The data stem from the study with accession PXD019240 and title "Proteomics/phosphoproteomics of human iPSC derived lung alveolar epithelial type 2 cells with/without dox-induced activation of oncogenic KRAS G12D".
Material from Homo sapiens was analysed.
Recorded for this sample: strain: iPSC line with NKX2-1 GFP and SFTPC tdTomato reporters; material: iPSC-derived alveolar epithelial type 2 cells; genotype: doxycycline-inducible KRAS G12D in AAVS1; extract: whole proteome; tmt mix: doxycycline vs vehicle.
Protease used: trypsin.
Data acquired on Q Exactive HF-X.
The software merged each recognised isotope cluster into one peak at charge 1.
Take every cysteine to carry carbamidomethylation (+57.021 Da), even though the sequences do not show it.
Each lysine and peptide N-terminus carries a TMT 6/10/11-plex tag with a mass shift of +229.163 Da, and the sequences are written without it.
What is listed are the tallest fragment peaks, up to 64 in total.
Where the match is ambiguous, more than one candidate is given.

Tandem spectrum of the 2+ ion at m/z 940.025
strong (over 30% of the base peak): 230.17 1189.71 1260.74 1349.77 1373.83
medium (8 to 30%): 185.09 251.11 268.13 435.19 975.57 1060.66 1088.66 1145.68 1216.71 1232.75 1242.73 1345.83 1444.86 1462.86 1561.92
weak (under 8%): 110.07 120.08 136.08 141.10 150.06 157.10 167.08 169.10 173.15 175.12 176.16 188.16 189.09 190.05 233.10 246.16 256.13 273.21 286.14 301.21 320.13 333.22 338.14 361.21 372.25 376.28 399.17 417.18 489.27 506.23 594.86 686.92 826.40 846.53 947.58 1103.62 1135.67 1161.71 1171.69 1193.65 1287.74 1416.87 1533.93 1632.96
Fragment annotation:
141.10	internal-AP-28
150.06	y1
157.10	internal-PS-28
167.08	internal-PS-18
169.10	internal-AP
185.09	internal-PS
189.09	internal-ST
230.17	whole tag
233.10	y2-18
251.11	y2
256.13	internal-APS
268.13	internal-PST-18
286.14	internal-PST
320.13	y3-18
333.22	a1
338.14	y3
361.21	b1
417.18	y4-18
435.19	y4
489.27	b2
506.23	y5
846.53	b3
947.58	a4
975.57	b4
1060.66	a5
1088.66	b5
1161.71	a6
1171.69	b6-18
1189.71	b6
1232.75	a7
1242.73	b7-18
1260.74	b7
1345.83	a8
1373.83	b8
1416.87	a9
1444.86	b9
ID: MQKEITALAPSTM, 0.99
Molecular formula: C76[13C]8H145N17[15N]2O24S2; Calculated monoisotopic mass: 1878.0360 Da; Intensity explained: 78%; Backbone bonds with an ion: 12 of 12; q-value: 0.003; Peptide ends: one end was not made by the enzyme; Residues whose order the peaks leave open: none